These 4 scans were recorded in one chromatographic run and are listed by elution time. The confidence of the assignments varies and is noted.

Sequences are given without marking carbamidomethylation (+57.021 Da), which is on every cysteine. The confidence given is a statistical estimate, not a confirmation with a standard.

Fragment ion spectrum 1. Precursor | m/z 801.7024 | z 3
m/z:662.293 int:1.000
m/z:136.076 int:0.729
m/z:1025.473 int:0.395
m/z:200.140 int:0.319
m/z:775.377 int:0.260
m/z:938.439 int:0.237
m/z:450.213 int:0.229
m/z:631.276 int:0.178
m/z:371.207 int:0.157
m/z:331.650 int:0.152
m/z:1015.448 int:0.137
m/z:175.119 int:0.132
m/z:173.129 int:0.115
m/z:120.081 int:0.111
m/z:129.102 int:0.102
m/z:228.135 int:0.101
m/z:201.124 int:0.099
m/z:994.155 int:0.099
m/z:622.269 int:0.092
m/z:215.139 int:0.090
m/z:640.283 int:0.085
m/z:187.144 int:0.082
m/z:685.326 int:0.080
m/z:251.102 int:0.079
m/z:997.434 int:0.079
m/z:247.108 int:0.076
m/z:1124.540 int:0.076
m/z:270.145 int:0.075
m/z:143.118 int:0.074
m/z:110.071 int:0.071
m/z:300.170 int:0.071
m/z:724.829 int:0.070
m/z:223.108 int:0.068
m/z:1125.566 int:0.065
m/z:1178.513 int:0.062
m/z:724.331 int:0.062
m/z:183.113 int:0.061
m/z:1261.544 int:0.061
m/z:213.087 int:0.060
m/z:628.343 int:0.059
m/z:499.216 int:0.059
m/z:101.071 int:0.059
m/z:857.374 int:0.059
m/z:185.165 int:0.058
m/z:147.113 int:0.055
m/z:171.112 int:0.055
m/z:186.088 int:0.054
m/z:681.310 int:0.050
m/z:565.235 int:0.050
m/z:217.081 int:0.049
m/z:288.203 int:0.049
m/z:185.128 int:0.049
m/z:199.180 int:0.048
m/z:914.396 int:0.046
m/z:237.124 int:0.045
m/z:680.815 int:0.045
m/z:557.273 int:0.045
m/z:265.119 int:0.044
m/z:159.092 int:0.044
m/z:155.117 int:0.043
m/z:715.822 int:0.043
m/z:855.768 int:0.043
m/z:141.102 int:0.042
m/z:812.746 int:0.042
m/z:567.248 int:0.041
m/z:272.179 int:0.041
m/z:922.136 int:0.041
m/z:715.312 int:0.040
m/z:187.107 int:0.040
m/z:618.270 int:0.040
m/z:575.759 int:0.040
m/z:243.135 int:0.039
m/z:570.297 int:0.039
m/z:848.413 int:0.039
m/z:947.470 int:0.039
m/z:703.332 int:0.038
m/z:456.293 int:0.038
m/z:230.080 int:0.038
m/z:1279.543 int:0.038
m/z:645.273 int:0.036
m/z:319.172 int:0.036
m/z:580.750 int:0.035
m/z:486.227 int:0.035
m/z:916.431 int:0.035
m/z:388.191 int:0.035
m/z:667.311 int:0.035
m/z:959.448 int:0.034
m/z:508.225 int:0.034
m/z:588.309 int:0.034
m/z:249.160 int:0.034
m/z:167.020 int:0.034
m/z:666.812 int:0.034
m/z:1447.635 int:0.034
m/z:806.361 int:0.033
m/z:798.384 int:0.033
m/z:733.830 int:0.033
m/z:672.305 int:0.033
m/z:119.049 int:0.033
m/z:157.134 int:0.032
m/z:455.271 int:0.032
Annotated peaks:
175.119  y1
319.172  y3
450.213  y4
565.235  y5
662.293  y6
331.650  y6 2+
775.377  y7
388.191  y7 2+
938.439  y8
1025.473  y9
1124.540  y10
186.088  b2
455.271  b4
570.297  b5
685.326  b6
857.374  b8
914.396  b9
1015.448  b10
508.225  b10 2+
1178.513  b11
1279.543  b12
640.283  b12 2+
645.273  y6-NH3
667.311  b6-H2O
724.331  b7-H2O
997.434  b10-H2O
499.216  b10-H2O 2+
580.750  b11-H2O 2+
1261.544  b12-H2O
631.276  b12-H2O 2+
680.815  b13-H2O 2+
1447.635  b14-H2O
173.129  internal TV-CO
183.113  internal TV-H2O
187.107  internal VS
200.140  internal NI-CO
201.124  internal TV
213.087  internal PD
223.108  internal SY-CO
228.135  internal NI
237.124  internal TY-CO
247.108  internal TY-H2O
251.102  internal SY
265.119  internal TY
136.076  immonium Y
Candidate sequences: {"ANIRDN[Deamidated]GDGTYTVSYLPDMSGR": "very high, 99%"}
Monoisotopic mass: 2402.0809 Da
Precursor error: +1.9 ppm
Explained intensity: 66%
Backbone bonds with an ion: 17 of 21

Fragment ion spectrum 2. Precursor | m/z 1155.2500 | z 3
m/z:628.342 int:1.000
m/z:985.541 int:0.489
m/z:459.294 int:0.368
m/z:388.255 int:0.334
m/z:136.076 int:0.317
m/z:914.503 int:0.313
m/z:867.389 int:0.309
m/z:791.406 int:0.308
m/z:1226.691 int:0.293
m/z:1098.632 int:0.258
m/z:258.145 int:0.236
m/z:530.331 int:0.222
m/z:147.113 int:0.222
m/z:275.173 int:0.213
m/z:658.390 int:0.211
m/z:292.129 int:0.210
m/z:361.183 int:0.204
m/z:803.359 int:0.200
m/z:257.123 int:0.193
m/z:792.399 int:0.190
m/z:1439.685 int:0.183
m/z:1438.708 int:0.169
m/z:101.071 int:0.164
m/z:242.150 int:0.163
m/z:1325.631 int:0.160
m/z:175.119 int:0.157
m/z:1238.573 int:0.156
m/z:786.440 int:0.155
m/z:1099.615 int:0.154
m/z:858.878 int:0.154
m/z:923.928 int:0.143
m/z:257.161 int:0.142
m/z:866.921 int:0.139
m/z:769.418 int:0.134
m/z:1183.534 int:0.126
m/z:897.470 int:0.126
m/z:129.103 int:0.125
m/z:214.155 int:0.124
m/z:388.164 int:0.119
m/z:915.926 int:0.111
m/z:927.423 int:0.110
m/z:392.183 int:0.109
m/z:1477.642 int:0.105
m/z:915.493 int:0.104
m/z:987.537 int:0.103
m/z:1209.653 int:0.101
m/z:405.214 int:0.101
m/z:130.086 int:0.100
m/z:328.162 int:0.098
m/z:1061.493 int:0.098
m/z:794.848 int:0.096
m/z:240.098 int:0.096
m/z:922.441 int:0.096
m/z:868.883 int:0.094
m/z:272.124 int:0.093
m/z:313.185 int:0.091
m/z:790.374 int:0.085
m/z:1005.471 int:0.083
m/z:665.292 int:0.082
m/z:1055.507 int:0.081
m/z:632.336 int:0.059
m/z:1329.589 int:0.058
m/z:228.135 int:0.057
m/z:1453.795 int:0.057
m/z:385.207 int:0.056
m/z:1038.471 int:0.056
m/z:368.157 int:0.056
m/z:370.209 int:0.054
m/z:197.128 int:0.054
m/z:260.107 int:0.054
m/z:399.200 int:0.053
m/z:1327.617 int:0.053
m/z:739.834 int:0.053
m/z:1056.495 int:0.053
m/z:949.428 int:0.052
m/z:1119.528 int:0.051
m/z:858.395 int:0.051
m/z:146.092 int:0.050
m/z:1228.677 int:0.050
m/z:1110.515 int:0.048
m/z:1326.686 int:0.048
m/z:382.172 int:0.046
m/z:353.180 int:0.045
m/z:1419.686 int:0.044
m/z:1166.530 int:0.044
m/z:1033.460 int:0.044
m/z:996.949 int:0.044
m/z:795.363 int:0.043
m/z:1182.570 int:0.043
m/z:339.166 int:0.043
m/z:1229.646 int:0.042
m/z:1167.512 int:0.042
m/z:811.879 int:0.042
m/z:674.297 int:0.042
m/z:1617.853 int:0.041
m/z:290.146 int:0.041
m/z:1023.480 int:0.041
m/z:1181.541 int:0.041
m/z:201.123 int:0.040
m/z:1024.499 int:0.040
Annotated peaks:
147.113  y1
275.173  y2
388.255  y3
459.294  y4
530.331  y5
658.390  y6
786.440  y7
914.503  y8
985.541  y9
1098.632  y10
1226.691  y11
1453.795  y13
242.150  b2
370.209  b3
927.423  b7
1055.507  b8
1183.534  b9
1477.642  b11
803.359  b12 2+
867.389  b13 2+
923.928  b14 2+
1005.471  b15 2+
129.103  y1-H2O
130.086  y1-NH3
257.161  y2-H2O
258.145  y2-NH3
769.418  y7-NH3
385.207  y7-NH3 2+
897.470  y8-NH3
1209.653  y11-NH3
353.180  b3-NH3
1038.471  b8-NH3
1166.530  b9-NH3
1329.589  b10-NH3
665.292  b10-NH3 2+
794.848  b12-NH3 2+
858.395  b13-H2O 2+
858.878  b13-NH3 2+
996.949  b15-NH3 2+
1110.515  b17-NH3 2+
101.071  a1
214.155  a2
228.135  internal QV
257.123  internal QQ
260.107  internal MQ
292.129  internal YQ
313.185  internal QLA
328.162  internal AQQ
388.164  internal MQQ
399.200  internal QQAA
405.214  internal QLY
136.076  immonium Y
Candidate sequences: {"QLQEQHYQQYMQQLYQVQLAQQQAALQK with an M+1 precursor": "high, 85%", "another sequence or form": "very low, 15%"}
Monoisotopic mass: 3461.7150 Da
Explained intensity: 61%
Backbone bonds with an ion: 21 of 27

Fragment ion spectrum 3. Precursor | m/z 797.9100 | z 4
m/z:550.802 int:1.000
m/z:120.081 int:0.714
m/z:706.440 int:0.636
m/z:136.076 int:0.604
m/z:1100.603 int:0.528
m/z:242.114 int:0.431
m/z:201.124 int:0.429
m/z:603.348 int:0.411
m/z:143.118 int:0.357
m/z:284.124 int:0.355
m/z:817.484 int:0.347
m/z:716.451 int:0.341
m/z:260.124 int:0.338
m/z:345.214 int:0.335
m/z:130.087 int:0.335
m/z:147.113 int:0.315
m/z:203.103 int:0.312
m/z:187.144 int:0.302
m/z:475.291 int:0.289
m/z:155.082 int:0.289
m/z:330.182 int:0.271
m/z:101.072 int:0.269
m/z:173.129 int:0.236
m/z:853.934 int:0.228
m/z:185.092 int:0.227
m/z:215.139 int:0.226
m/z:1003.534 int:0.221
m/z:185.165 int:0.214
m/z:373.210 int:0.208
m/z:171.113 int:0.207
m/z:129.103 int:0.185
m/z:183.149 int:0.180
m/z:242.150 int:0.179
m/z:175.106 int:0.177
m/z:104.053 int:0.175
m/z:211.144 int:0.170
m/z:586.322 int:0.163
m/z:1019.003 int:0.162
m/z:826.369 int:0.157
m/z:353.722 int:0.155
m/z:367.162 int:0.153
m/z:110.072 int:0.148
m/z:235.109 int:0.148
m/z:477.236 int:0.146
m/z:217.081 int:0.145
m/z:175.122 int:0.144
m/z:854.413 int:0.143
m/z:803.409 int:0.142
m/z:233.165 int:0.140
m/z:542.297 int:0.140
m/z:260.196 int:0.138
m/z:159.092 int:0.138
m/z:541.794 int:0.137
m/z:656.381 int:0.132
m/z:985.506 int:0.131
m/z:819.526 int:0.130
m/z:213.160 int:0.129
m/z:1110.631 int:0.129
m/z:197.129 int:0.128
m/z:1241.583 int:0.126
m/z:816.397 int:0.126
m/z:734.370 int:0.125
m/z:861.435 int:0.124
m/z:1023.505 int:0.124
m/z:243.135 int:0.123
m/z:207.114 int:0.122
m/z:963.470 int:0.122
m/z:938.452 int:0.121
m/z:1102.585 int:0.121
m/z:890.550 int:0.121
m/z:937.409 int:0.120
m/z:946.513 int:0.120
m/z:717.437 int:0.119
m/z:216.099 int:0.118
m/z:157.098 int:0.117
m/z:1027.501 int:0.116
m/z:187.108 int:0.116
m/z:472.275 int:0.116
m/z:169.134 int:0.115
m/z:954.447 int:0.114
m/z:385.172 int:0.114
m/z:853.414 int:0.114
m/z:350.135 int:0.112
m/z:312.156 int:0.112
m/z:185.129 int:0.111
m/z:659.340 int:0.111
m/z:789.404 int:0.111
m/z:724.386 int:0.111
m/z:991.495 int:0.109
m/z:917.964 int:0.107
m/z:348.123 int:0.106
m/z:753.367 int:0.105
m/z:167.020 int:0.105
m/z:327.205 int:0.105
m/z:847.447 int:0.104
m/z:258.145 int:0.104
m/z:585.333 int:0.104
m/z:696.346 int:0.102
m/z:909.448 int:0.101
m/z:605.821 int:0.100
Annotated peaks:
147.113  y1
260.196  y2
475.291  y4
603.348  y5
817.484  y7
946.513  y8
1003.534  y9
1100.603  y10
550.802  y10 2+
963.470  y18 2+
1027.501  y19 2+
235.109  b2
477.236  b4
734.370  b7
847.447  b8
129.103  y1-H2O
130.087  y1-NH3
585.333  y5-H2O
586.322  y5-NH3
541.794  y10-H2O 2+
542.297  y10-NH3 2+
605.821  y11-H2O 2+
803.409  y15-NH3 2+
1019.003  y19-NH3 2+
330.182  b3-H2O
659.340  b6-H2O
207.114  a2
258.145  internal SLG
284.124  internal PGE
385.172  internal PGET
101.072  immonium Q
110.072  immonium H
120.081  immonium F
Candidate sequences: {"FSLESLGISSLQTSDHGTVQPGETIQSQIK with an M+1 precursor": "high, 90%"}
Monoisotopic mass: 3186.6045 Da
Explained intensity: 39%
Backbone bonds with an ion: 14 of 29

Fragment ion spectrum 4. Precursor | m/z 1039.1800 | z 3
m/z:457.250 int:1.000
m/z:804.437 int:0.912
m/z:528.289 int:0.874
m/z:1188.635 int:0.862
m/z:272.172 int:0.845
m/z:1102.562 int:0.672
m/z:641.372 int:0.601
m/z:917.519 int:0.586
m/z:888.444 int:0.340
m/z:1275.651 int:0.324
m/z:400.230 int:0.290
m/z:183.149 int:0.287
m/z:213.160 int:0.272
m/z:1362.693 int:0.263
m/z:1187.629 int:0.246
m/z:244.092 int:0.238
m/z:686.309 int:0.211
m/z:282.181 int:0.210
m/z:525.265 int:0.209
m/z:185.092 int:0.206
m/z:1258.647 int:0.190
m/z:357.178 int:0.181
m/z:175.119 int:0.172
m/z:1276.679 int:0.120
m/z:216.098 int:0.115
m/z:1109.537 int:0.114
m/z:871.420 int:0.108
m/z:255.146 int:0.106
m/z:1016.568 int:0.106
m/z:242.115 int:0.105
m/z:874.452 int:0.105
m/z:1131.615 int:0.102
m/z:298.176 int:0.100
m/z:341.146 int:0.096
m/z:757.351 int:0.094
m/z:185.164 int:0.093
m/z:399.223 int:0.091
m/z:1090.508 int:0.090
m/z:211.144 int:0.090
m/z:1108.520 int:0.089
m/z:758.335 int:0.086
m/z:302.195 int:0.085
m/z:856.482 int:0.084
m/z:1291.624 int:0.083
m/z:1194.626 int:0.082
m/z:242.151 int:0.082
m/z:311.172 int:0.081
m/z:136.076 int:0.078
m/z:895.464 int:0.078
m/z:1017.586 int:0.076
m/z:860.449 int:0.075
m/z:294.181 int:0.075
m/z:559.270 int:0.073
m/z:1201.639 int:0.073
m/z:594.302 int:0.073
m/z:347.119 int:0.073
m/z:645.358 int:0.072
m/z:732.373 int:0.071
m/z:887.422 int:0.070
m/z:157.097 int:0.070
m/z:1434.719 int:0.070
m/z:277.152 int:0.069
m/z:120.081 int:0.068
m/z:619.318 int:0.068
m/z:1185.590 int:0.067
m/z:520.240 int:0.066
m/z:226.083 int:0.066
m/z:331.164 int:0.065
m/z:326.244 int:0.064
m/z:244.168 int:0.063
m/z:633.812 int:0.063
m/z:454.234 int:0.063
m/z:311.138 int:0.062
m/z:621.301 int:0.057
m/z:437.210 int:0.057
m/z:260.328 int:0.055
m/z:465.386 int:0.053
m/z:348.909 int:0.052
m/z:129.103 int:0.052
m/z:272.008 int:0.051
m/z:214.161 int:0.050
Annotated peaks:
175.119  y1
272.172  y2
400.230  y3
457.250  y4
528.289  y5
641.372  y6
804.437  y7
917.519  y8
1131.615  y10
1188.635  y11
1362.693  y13
244.092  b2
341.146  b3
525.265  b5
888.444  b8
1108.520  b10
255.146  y2-NH3
1258.647  y12-NH3
226.083  b2-H2O
757.351  b7-H2O
758.335  b7-NH3
871.420  b8-NH3
1090.508  b10-H2O
1291.624  b12-NH3
216.098  a2
860.449  a8
183.149  internal PL-CO
185.164  internal VL-CO
211.144  internal PL
213.160  internal VL
242.151  internal IAG
277.152  internal YL
282.181  internal PLA
347.119  internal SSGD
645.358  internal PLASYL
136.076  immonium Y
Candidate sequences: {"NEPLASYLGYTVN[Deamidated]SATASSGDVLYIAGQPR": "moderate, 80%", "NEPLASYLGYTVNSATASSGDVLYIAGQPR with an M+1 precursor": "very low, 15%"}
Deamidation and a 13C precursor both add about 1 Da.

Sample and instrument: The analysed material came from Homo sapiens. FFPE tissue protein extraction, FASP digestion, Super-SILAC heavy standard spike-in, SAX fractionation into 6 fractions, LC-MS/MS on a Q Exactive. Recorded for this sample: material: prostate tissue, FFPE radical prostatectomy; method: Super-SILAC spike-in standard, Q Exactive; extract: whole cell protein extract, FASP digest, SAX fractionation. The enzyme used for digestion was trypsin. Frag. method: HCD.